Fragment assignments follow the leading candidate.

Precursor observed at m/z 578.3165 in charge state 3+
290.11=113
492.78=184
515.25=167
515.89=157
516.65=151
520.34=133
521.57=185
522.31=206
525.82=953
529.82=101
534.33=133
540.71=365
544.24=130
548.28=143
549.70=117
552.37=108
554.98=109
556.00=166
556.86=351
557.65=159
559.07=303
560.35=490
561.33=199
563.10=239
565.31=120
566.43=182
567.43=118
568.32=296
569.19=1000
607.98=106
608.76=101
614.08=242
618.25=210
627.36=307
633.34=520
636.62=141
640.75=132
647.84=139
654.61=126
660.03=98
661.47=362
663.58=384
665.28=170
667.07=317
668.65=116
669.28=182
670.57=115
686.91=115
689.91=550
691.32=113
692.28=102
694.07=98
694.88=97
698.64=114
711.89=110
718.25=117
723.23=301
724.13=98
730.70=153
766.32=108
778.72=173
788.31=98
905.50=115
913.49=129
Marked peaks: 569.19 = y12 2+, 525.82 = y17 3+, 689.91 = y15 2+, 560.35 = b13 2+, 540.71 = y11 2+, 661.47 = y14 2+, 723.23 = b17 2+, 766.32 = b9
Suggested sequence: TGPVGP[Oxidation]AGLAGKPGPDGLR - 60%; alternatively TGPVGPAGLAGKP[Oxidation]GPDGLR - 10%; alternatively anything else - 30%
The site of the modification is ambiguous.
Neutral mass: 1731.928 Da

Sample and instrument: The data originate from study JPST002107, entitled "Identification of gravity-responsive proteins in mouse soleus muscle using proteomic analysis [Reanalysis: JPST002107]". The sample was taken from Mus musculus. Proteomic study of mouse soleus muscle under altered gravity (spaceflight, hypergravity and hindlimb unloading) to find gravity-responsive proteins linked to muscle and bone loss. Muscles from male C57BL/6J mice were analysed against matched controls, and soluble and insoluble protein fractions appear to have been measured separately. Enzyme used for proteolysis: trypsin. What were the spectra measured on? LTQ Orbitrap Elite. Low-resolution MS/MS; allow 0.5 m/z on fragment masses.